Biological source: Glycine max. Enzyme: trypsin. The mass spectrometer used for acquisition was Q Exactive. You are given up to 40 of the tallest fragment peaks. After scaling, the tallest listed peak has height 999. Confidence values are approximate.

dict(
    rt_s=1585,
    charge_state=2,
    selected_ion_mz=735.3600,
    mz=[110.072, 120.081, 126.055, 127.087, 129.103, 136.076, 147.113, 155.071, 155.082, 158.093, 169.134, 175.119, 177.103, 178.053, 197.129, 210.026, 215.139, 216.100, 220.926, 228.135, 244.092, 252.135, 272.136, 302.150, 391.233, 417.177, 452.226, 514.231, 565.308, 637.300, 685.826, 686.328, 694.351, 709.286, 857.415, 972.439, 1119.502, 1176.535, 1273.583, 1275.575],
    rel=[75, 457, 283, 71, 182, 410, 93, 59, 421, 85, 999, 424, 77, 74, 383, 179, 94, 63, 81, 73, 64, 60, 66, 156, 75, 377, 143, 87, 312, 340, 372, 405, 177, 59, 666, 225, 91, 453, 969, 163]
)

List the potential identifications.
{"VPPGFDYELYNR": "very strong, 99%"}

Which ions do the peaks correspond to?
169.134: a2; 1273.583: y10; 857.415: y6; 120.081: immonium F; 1176.535: y9; 175.119: y1; 155.082: internal PG; 136.076: immonium Y; 686.328: y11++ M+1; 197.129: b2; 417.177: internal PGFD; 685.826: y11++; 637.300: y10++; 565.308: y4; 972.439: y7; 694.351: y5; 302.150: internal PGF; 452.226: y3; 1119.502: y8; 514.231: internal PPGFD; 158.093: y1-NH3; 127.087: internal PG-CO; 272.136: y2-NH3; 252.135: internal PPG; 709.286: internal PGFDYE

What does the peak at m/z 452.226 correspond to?
The identity of the m/z 452.226 peak is y3: the last 3 residues (YNR), charge 1+.